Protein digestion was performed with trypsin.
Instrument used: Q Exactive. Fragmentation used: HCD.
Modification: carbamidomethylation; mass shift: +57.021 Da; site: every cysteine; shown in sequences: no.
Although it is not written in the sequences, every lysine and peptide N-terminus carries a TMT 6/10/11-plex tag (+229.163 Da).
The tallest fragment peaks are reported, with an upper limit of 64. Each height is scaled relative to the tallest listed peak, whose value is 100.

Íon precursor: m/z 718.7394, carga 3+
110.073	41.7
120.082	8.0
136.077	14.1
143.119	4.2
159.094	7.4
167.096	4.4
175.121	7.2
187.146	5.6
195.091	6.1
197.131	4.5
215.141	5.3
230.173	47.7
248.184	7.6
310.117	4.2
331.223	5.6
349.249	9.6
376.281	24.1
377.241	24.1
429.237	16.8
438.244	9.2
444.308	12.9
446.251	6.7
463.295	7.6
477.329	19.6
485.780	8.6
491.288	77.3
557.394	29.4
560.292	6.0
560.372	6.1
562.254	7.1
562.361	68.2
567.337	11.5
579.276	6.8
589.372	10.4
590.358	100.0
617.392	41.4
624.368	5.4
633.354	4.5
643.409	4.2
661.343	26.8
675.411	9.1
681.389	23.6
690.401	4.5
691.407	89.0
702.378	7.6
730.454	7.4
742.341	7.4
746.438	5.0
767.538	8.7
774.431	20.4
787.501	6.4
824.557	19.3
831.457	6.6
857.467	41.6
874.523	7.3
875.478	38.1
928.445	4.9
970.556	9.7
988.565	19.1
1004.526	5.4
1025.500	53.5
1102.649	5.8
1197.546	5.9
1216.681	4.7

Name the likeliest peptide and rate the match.
TN[Deamidated]NTLTIIDSGIGM[Oxidation]TK (high); TNN[Deamidated]TLTIIDSGIGM[Oxidation]TK (very low)

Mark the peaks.
376.281 y(1); 477.329 y(2); 624.368 y(3); 681.389 y(4); 331.223 b(1); 446.251 b(2); 560.292 b(3); 661.343 b(4); 774.431 b(5); 875.478 b(6); 988.565 b(7); 1216.681 b(9); 560.372 y(3)-CH4SO; 617.392 y(4)-CH4SO; 787.501 y(6)-CH4SO; 874.523 y(7)-CH4SO; 1102.649 y(9)-CH4SO; 857.467 b(6)-H2O; 970.556 b(7)-H2O; 633.354 a(4); 746.438 a(5); 429.237 internal IIDS; 230.173 cleaved tag

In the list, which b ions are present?
b1, b2, b3, b4, b5, b6, b7 and b9.

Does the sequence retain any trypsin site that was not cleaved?
None.

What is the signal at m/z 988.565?
The peak at m/z 988.565 comes from b(7), that is, the first 7 residues (TNNTLTI), charge 1+.